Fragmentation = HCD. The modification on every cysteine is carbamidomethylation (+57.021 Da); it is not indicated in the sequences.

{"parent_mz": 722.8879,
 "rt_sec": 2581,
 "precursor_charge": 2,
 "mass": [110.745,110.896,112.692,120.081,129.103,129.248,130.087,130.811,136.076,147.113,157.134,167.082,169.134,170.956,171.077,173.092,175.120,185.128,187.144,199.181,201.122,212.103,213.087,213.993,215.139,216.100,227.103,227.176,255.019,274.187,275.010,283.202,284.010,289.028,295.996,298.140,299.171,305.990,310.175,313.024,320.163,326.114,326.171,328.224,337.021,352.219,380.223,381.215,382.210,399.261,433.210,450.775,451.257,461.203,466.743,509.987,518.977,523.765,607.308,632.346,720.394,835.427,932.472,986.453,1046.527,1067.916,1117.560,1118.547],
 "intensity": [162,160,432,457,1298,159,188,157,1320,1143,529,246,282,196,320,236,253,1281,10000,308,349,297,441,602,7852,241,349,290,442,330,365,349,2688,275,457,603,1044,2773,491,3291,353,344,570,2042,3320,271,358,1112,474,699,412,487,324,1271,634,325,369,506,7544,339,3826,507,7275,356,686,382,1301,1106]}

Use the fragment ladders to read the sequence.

For the precursor at m/z 722.8879 in charge state 2+, the neutral mass is 1443.761 Da.

With water plus a proton (19.018) as the starting point, the y ladder from the C-terminus reads:
y1 147.113: +128.095 = K
y2 310.175: +163.062 = Y
y3 381.215: +71.040 = A
y5 607.308: +226.093 = perhaps E + P (order unknown)
y6 720.394: +113.086 = L/I
y7 835.427: +115.033 = D
y8 932.472: +97.045 = P
y9 1046.527: +114.055 = N
y10 1117.560: +71.033 = A
Last y ion to whole peptide (MH+): 327.21 = unidentified residues

b fragments, read from the N-terminus, starting with one proton (1.007):
b2 215.139: +214.132 = perhaps L/I + T (order unknown)
b3 328.224: +113.085 = L/I
b4 399.261: +71.037 = A

Putting the steps together: [gap 214.132]LANPDL[gap 226.093]AYK. This is not a full sequence. L stands for leucine or isoleucine, which have the same mass.

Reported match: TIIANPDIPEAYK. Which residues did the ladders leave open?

214.132 = TI (calculated 214.132)
226.093 = PE (calculated 226.095)
Calculated mass 1443.761 Da; observed 1443.761 Da.

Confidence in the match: 99%
Identified fragments: 147.113 y(1), 310.175 y(2), 381.215 y(3), 607.308 y(5), 720.394 y(6), 835.427 y(7), 932.472 y(8), 466.743 y(8)^2+, 1046.527 y(9), 523.765 y(9)^2+, 1117.560 y(10), 215.139 b(2), 328.224 b(3), 399.261 b(4), 129.103 y(1)-H2O, 130.087 y(1)-NH3, 187.144 a(2), 157.134 int IA-CO, 185.128 int IA, 199.181 int II-CO, 212.103 int NP, 213.087 int PD, 227.103 int PE, 227.176 int II, 298.140 int PEA, 299.171 int IAN, 326.171 int PDI, 461.203 int PEAY, 136.076 imm Y